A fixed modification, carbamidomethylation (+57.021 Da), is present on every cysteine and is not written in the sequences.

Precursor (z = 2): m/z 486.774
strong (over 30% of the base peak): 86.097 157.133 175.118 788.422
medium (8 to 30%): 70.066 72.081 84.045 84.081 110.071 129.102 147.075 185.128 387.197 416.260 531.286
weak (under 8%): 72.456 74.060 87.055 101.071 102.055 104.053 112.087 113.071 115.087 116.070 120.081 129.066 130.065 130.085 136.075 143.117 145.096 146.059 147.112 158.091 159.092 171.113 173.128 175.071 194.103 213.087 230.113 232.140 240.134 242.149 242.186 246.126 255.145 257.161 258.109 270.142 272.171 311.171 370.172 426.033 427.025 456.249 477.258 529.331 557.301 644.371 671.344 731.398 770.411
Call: AIGSIDAAVR [0.99]
Modified residues: none | Chemical formula: C41H73N13O14 | Matched intensity: 58% | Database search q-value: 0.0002 | Protein match: ornithine cyclodeaminase (NITMOv2_0476, A0A0K2G8K6) | Position in protein: 285-294 | Organism: Nitrospira moscoviensis | Neutral mass: 971.533 Da
Peak identities: 86.097 imm(L/I); 157.133 a2; 788.422 y8; 175.118 y1; 185.128 b2; 416.260 y4; 531.286 y5; 72.081 imm(V); 143.117 int IG-CO; 731.398 y7; 158.091 y1-NH3; 644.371 y6; 242.149 b3; 112.087 imm(R-NH3); 258.109 int DAA; 311.171 b4-H2O; 171.113 int IG; 257.161 y2-NH3; 770.411 y8-H2O

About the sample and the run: The sample was sourced from Nitrospira moscoviensis. Sample details: run type: fraction series; strain: M-1; genome: NZ_CP011801.1; material: cells; medium: NOB mineral salts medium with nitrite; setting: membrane bioreactor, steady state; extract: soluble protein fraction, high pH reversed-phase fractionated; fraction: high pH fraction 3. Digestion enzyme: trypsin. The peptides were measured on Q Exactive.